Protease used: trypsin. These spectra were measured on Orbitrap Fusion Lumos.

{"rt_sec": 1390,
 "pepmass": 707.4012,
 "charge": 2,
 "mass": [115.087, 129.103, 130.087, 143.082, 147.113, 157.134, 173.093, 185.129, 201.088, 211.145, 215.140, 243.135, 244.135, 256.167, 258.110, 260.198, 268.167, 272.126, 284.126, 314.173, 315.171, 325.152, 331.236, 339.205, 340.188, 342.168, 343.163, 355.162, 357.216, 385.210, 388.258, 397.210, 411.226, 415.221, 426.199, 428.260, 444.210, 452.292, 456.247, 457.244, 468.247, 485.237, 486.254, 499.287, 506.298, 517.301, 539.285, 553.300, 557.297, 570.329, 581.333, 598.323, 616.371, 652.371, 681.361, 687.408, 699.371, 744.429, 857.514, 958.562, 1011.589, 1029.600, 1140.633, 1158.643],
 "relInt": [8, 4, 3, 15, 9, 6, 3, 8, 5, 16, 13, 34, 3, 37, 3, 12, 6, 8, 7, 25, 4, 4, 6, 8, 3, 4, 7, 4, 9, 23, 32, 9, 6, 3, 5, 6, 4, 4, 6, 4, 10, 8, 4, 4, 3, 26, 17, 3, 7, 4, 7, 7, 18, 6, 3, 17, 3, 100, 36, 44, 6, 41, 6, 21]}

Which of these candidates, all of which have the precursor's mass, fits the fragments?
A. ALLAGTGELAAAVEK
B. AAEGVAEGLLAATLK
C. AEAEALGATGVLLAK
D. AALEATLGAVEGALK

D. Match counts for b and y ions: 3 for A, 4 for B, 4 for C and 17 for D.

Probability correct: 0.99
Peak assignments: y1 at 147.113; y2 at 260.198; y3 at 331.236; y4 at 388.258; y5 at 517.301; y6 at 616.371; y7 at 687.408; y8 at 744.429; y9 at 857.514; y10 at 958.562; y11 at 1029.600; y12 at 1158.643; b2 at 143.082; b3 at 256.167; b4 at 385.210; b5 at 456.247; b6 at 557.297; y1-H2O at 129.103; y1-NH3 at 130.087; y5-H2O at 499.287; y11-H2O at 1011.589; y11-H2O^2 at 506.298; y12-H2O at 1140.633; b6-H2O at 539.285; b7-H2O at 652.371; a2 at 115.087; a4 at 357.216; AL-CO internal at 157.134; AT internal at 173.093; AL internal at 185.129; EA internal at 201.088; TL internal at 215.140; LE internal at 243.135; EGA internal at 258.110; ALE internal at 314.173; LEAT internal at 415.221